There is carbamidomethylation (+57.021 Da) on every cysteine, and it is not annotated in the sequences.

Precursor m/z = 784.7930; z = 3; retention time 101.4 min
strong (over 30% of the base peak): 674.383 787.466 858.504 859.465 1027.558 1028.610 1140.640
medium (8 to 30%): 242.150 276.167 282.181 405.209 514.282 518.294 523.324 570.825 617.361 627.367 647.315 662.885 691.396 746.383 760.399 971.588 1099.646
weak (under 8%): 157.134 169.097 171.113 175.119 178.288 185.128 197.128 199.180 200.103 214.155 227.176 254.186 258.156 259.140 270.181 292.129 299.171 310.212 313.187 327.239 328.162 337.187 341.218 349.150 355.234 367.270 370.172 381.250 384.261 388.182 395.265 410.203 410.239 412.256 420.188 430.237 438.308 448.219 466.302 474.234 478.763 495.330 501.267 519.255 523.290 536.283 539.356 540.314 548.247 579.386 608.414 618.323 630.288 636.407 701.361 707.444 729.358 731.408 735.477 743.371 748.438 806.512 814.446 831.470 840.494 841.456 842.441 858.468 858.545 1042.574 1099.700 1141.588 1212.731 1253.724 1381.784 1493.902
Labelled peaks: int AL-CO 157.13; int PA 169.10; int GL 171.11; y1 175.12; int AL 185.13; int LL-CO 199.18; int QA 200.10; int LL 227.18; int LAG 242.15; y2-H2O 258.16; y2-NH3 259.14; int LGV 270.18; y2 276.17; int IPA 282.18; int YQ 292.13; int AQV 299.17; int VIP 310.21; int AGLA 313.19; int QAQ 328.16; int QVI 341.22; int GYQ 349.15; int LLAG 355.23; int VIPA 381.25; y3-NH3 388.18; int IPAL 395.27; y3 405.21; int AQVI 412.26; int GYQA 420.19; b4 448.22; int PALLA 466.30; y4-NH3 501.27; y4 518.29; b5 519.26; int PALLAG 523.32; y5 617.36; b6-NH3 630.29; b6 647.32; y6 674.38; b7-NH3 729.36; b7 746.38; y7 787.47; a8 831.47; y8-H2O 840.49; b8-H2O 841.46; b8-NH3 842.44; y8 858.50; b8 859.47; y9 971.59; b10 1027.56; y10 1028.61; y11 1099.65; b11 1140.64; y12 1212.73; b12 1253.72; b14 1381.78; y15 1493.90
Sequences that fit:
1. VGYQAQVIPALLAGLALGVIETR | 99%
Modifications: none
Calculated mass: 2351.3577 Da
Error: -0.2 ppm
Explained intensity: 78%
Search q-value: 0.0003
Species: Escherichia coli
Measured neutral mass: 2351.357 Da

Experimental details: Sample species: Escherichia coli. Experimental condition: run type: fraction series; strain: K12; material: affinity pull-down eluate from cell lysate; genotype: SPA-tagged nusG; treatment: anti-FLAG pull-down, bait NusG; extract: sulfo-SDA crosslinked tryptic peptides, peptide size exclusion fraction; fraction: SEC fraction 07. Protein digestion was performed with trypsin. The measurements were made on Orbitrap Fusion Lumos.